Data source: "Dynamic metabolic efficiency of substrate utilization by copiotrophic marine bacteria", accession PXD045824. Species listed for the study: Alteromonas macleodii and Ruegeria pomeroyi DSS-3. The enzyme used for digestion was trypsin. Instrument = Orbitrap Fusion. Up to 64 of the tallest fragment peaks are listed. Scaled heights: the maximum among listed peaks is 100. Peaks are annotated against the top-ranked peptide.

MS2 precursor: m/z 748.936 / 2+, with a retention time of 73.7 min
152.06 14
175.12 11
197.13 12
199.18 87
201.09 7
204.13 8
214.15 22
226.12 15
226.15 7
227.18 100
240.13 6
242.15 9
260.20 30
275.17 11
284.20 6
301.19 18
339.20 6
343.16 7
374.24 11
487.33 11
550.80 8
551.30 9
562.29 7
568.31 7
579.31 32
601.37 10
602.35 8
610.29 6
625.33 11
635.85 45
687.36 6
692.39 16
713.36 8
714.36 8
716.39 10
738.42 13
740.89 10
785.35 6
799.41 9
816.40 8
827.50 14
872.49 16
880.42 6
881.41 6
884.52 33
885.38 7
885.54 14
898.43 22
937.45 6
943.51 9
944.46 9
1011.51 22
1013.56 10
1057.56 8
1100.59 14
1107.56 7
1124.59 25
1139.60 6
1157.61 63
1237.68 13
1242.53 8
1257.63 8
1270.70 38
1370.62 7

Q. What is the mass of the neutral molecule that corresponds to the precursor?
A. It is 1495.857 Da, since (m/z − 1.00728) × 2 gives that value.

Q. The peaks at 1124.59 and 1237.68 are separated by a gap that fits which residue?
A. The two peaks differ by 113.09; this matches leucine or isoleucine (L/I), residue mass 113.08.

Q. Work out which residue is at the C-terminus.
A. The residue is lysine (K).

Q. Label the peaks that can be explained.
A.
| m/z | ion |
|---|---|
| 199.18 | a2 |
| 226.15 | int(PK) |
| 227.18 | b2 |
| 260.20 | y2 |
| 284.20 | int(LIG) |
| 343.16 | int(DNI) |
| 487.33 | y4 |
| 550.80 | y10++ |
| 551.30 | y10++ isotope |
| 568.31 | int(PKDNI) |
| 579.31 | y11++ |
| 602.35 | y5 |
| 635.85 | y12++ |
| 692.39 | y13++ |
| 827.50 | y7 |
| 884.52 | y8 |
| 1013.56 | y9 |
| 1100.59 | y10 |
| 1107.56 | b11-NH3 |
| 1124.59 | b11 |
| 1139.60 | y11-H2O |
| 1157.61 | y11 |
| 1237.68 | b12 |
| 1270.70 | y12 |

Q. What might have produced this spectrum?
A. ILIGSEGPKDNILK - 99%
Another precursor seems to contribute: QIAENAGVDGAVVAGK/2 at m/z 749.90, with y2 204.13, b2 242.15, y3 275.17, y4 374.24, y7 601.37, y8 716.39, y10 872.49, b9 898.43, y12 1057.56, y14 1257.63